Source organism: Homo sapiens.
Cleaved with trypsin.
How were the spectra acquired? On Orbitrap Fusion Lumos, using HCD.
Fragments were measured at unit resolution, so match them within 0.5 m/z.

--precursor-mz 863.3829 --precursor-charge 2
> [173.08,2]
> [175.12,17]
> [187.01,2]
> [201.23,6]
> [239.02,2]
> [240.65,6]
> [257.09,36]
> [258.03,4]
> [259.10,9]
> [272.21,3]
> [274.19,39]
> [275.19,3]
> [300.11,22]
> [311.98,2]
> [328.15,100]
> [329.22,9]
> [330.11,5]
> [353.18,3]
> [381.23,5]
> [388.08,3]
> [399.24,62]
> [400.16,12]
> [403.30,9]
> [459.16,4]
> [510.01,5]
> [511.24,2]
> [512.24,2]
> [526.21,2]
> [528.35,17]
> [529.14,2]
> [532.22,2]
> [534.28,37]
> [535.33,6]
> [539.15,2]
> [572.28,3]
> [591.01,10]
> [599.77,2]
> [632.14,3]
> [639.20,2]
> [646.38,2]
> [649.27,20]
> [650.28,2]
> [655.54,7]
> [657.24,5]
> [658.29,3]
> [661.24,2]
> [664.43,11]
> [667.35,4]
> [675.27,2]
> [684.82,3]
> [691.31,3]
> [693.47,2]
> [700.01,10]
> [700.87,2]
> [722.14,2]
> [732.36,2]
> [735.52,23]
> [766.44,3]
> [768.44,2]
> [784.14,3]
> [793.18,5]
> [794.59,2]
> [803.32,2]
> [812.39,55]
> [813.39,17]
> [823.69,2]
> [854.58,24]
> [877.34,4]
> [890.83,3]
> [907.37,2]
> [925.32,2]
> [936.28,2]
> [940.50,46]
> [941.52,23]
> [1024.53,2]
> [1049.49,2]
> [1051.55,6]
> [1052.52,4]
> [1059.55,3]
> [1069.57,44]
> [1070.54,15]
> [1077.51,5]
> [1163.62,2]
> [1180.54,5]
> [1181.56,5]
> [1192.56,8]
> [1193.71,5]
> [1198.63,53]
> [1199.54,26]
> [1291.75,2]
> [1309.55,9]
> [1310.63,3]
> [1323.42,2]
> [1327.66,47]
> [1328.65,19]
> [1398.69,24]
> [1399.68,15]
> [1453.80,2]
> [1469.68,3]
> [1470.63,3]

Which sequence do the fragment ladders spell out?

Precursor (2+) at m/z 863.3829: neutral mass 1724.751 Da.

Starting from water plus a proton (19.018), the y series reads from the C-terminus:
y1 175.12: +156.10 = R
y2 274.19: +99.07 = V
y3 403.30: +129.11 = E
y4 534.28: +130.98 = M
y5 649.27: +114.99 = D
y6 812.39: +163.12 = Y
y7 940.50: +128.11 = K/Q
y8 1069.57: +129.07 = E
y9 1198.63: +129.06 = E
y10 1327.66: +129.03 = E
y11 1398.69: +71.03 = A
y12 1469.68: +70.99 = A
MH+ minus the last y ion: 256.08 = maybe K/Q + K/Q

b ladder, starting at 1.007 for a proton, read from the N-terminus:
b2 257.09: +256.08 = maybe K/Q + K/Q
b3 328.15: +71.06 = A
b4 399.24: +71.09 = A
b5 528.35: +129.11 = E
b6 657.24: +128.89 = E
b ion 1077.51: +420.27 = unidentified residues
b ion 1192.56: +115.05 = D

Reading, N- to C-terminus: [256.08]AAEEE(K/Q)YDMEVR (unresolved stretches are given as masses).

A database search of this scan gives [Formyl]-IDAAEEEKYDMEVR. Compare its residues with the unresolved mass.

256.08: [Formyl]-ID, 256.106 by calculation
Whole peptide: calculated 1724.756 Da, measured 1724.751.

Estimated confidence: 0.85
Explained peaks: 175.12: y1 +R | 274.19: y2 +V | 403.30: y3 +E | 534.28: y4 +M | 649.27: y5 +D | 812.39: y6 +Y | 940.50: y7 +K | 1069.57: y8 +E | 1198.63: y9 +E | 599.77: y9++ | 1327.66: y10 +E | 664.43: y10++ | 1398.69: y11 +A | 700.01: y11++ | 1469.68: y12 +A | 735.52: y12++ | 257.09: b2 +[Formyl]-ID | 328.15: b3 +A | 399.24: b4 +A | 528.35: b5 +E | 657.24: b6 +E | 1077.51: b9 +EKY | 1192.56: b10 +D | 1051.55: y8-H2O | 1180.54: y9-H2O | 591.01: y9-H2O++ | 1309.55: y10-H2O | 381.23: b4-H2O | 639.20: b6-H2O | 1059.55: b9-H2O | 300.11: a3 | 1049.49: a9 | 854.58: parent-H2O++ | 400.16: b4 isotope | 650.28: y5 isotope | 813.39: y6 isotope | 941.52: y7 isotope | 1070.54: y8 isotope | 1193.71: b10 isotope | 1199.54: y9 isotope | 1328.65: y10 isotope | 1399.68: y11 isotope